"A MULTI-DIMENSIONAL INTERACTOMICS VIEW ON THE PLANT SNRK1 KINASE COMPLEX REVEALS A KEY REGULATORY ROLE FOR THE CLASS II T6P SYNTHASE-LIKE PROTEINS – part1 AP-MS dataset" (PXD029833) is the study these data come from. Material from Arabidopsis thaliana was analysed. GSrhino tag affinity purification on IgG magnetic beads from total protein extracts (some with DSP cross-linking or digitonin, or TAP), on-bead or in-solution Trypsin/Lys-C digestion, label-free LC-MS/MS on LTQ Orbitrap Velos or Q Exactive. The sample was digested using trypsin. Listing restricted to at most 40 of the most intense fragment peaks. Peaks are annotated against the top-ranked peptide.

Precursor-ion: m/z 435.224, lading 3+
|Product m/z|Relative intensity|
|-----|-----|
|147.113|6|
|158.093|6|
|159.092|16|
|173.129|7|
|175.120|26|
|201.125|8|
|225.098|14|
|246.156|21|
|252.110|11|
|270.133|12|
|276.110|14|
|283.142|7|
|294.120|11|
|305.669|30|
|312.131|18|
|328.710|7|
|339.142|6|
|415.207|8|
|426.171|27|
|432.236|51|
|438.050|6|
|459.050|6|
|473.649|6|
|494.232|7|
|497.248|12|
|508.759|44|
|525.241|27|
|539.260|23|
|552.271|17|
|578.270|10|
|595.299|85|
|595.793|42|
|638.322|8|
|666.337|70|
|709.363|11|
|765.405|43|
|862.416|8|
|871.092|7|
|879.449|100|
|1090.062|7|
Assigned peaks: y1 +R = 175.120 | y2 +A = 246.156 | y3 +W = 432.236 | y4 +Y = 595.299 | y5 +A = 666.337 | y6 +V = 765.405 | y7 +N = 879.449 | y8++ +H = 508.759 | y9++ +S = 552.271 | y10++ +S = 595.793 | b2 +IS = 201.125 | b5 +SHN = 539.260 | b5++ = 270.133 | b6 +V = 638.322 | b7 +A = 709.363 | y1-NH3 = 158.093 | y3-NH3 = 415.207 | y4-NH3 = 578.270 | y7-NH3 = 862.416 | a2 = 173.129 | internal-SH = 225.098 | internal-HN = 252.110 | internal-SSH-H2O = 294.120 | internal-SSH = 312.131 | internal-SHN = 339.142 | internal-SSHN = 426.171 | imm(W) = 159.092
Likeliest peptide: ISSHNVAYWAR
Certainty: 99%
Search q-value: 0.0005
Stretches of unproven order: none